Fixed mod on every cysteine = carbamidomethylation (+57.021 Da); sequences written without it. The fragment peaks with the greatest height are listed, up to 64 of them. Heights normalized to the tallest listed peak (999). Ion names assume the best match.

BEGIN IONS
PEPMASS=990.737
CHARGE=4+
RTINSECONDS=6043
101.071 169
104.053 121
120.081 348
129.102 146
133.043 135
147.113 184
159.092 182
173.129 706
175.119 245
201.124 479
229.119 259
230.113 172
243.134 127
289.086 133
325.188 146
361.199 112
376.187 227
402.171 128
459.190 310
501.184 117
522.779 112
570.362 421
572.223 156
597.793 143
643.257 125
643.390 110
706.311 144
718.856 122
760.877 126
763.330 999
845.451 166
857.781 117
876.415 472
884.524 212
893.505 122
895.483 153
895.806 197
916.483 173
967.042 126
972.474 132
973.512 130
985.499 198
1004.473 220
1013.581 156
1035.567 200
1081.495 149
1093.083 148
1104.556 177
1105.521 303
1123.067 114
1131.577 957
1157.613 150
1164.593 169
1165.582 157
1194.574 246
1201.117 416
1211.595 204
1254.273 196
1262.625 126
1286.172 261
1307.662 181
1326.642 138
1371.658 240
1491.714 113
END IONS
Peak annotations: 175.119 -> y(1); 361.199 -> y(2); 706.311 -> y(5); 763.330 -> y(6); 876.415 -> y(7); 1004.473 -> y(8); 1105.521 -> y(9); 1131.577 -> y(21)²⁺; 1211.595 -> y(22)²⁺; 1326.642 -> y(24)²⁺; 201.124 -> b(2); 1081.495 -> b(10); 1194.574 -> b(11); 597.793 -> b(11)²⁺; 1307.662 -> b(12); 718.856 -> b(13)²⁺; 1123.067 -> y(21)-NH3²⁺; 173.129 -> a(2); 229.119 -> internal VE; 230.113 -> internal TQ; 243.134 -> internal EL; 101.071 -> immonium Q; 133.043 -> immonium C(cam); 159.092 -> immonium W
Putative IDs:
1. TVEGATQHQELLETCPPTALHGALDALTQLGNCAWR selected as M+1, probability 90%
Modifications: only the fixed ones; From protein: DNA-directed RNA polymerase, mitochondrial (POLRMT, O00411); Residues: 673-708

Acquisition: Sample: Homo sapiens. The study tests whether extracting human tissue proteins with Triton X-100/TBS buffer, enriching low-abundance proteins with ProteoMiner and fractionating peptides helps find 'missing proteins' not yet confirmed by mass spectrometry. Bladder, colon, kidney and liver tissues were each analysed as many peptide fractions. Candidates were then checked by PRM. Experimental condition: material: kidney tissue; method: LC-MS/MS, Q Exactive HF. Protein digestion was performed with trypsin. Spectra were acquired by HCD fragmentation.